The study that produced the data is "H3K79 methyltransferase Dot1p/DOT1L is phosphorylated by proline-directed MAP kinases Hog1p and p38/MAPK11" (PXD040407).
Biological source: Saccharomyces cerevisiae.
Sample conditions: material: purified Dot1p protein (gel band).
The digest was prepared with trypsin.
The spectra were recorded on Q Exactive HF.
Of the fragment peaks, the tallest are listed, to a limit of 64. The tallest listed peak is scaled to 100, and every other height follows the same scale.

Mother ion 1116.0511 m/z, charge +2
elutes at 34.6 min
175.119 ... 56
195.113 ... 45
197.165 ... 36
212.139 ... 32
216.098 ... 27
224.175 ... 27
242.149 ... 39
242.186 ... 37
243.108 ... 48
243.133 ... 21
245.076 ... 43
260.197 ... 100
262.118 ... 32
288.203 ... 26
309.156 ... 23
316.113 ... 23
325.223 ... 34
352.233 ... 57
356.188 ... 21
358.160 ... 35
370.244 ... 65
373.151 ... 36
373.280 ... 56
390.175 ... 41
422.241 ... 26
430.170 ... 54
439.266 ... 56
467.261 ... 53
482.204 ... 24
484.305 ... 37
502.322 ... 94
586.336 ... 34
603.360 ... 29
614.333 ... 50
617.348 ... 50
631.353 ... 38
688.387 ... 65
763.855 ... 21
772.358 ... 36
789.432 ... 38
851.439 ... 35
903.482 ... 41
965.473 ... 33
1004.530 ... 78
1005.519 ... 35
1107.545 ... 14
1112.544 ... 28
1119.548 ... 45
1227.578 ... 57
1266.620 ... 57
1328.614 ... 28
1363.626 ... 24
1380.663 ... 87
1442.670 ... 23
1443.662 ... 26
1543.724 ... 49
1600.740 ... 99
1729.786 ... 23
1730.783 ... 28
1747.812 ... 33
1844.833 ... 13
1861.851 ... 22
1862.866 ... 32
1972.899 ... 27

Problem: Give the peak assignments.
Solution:
216.098: internal TN
224.175: b2-18
242.149: internal IQ
242.186: b2
243.108: internal QN
243.133: internal EL
245.076: internal DE
260.197: y2
262.118: internal NF
316.113: internal ADE
352.233: b3-18
358.160: internal DEL
370.244: b3
373.280: y3
390.175: internal QNF
467.261: b4-17
482.204: internal NFGY
484.305: y4-18
502.322: y4
603.360: a5
614.333: b5-17
617.348: y5
631.353: b5
763.855: b13-17^2+
772.358: b13^2+
789.432: y7
851.439: b7
903.482: y8
965.473: b8
1004.530: y9
1107.545: parent-17^2+
1112.544: b9
1119.548: y10
1227.578: b10
1266.620: y11
1328.614: b11
1363.626: y12-17
1380.663: y12
1442.670: b12
1443.662: b12 M+1
1543.724: b13
1600.740: y14
1729.786: b15
1730.783: y15-17
1747.812: y15
1844.833: y16-17
1861.851: y16
1862.866: y16 M+1
1972.899: y17-17

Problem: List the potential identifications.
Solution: KIQNFGYNFDTNTADELIK (99%)

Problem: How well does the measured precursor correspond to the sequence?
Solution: A theoretical m/z of 1116.0526 puts the error at -1.3 ppm.